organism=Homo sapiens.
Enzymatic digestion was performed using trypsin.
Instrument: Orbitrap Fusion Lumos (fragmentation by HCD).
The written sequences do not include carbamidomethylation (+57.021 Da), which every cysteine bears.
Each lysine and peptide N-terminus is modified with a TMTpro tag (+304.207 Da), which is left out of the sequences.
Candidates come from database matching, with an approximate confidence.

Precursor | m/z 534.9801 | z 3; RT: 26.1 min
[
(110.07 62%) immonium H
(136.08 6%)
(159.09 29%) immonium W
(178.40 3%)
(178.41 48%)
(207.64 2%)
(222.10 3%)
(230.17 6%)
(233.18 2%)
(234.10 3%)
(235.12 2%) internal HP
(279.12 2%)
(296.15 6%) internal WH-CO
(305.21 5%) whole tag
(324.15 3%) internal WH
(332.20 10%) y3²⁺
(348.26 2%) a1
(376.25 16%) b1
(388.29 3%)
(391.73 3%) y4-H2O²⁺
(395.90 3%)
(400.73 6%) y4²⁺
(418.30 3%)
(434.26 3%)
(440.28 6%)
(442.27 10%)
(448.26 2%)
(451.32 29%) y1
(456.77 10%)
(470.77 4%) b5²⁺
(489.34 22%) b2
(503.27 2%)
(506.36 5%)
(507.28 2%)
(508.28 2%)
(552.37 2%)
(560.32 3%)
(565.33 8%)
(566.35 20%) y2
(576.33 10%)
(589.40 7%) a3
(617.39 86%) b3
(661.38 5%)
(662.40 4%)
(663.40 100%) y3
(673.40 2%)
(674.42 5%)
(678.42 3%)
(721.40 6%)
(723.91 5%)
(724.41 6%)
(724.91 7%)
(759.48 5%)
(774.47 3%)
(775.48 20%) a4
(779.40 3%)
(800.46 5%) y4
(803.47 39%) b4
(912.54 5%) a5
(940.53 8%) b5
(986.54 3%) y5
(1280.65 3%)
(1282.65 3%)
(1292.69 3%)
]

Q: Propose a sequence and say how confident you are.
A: ALQWHPDK
Confidence in the match: confident, 99%